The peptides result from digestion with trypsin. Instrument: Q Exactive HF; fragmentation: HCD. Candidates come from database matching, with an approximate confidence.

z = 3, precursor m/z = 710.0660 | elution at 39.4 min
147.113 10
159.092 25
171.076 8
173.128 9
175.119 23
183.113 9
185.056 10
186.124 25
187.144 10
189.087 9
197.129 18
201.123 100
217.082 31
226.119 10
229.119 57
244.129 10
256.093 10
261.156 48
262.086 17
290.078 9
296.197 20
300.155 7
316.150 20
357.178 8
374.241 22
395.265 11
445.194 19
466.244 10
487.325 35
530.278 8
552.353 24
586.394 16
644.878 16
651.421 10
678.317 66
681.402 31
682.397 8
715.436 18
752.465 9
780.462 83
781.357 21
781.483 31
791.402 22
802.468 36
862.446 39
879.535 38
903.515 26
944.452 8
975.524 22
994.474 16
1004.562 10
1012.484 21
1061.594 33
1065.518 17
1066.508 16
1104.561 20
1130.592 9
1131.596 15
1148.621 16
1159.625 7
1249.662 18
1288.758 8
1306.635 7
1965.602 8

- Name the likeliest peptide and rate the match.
  1. DLAGKPVVVTSGTTSEVLLNK - 99%

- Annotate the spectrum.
  147.11 y1, 171.08 internal TS-H2O, 186.12 internal GK, 189.09 internal TS, 197.13 internal PV, 201.12 a2, 217.08 internal SE, 229.12 b2, 244.13 y2-NH3, 261.16 y2, 296.20 internal PVV, 300.16 b3, 316.15 internal SEV, 357.18 b4, 374.24 y3, 395.27 internal PVVV, 487.33 y4, 586.39 y5, 681.40 b7, 715.44 y6, 752.47 a8, 780.46 b8, 802.47 y7, 879.54 b9, 903.52 y8, 1004.56 y9, 1061.59 y10, 1131.60 y11-NH3, 1148.62 y11, 1249.66 y12

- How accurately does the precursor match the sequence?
  Taking 710.0668 as the calculated m/z, the error equals -1.2 ppm.

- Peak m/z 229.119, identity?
  m/z 229.119 is due to b2, that is, the first 2 residues (DL), charge 1+.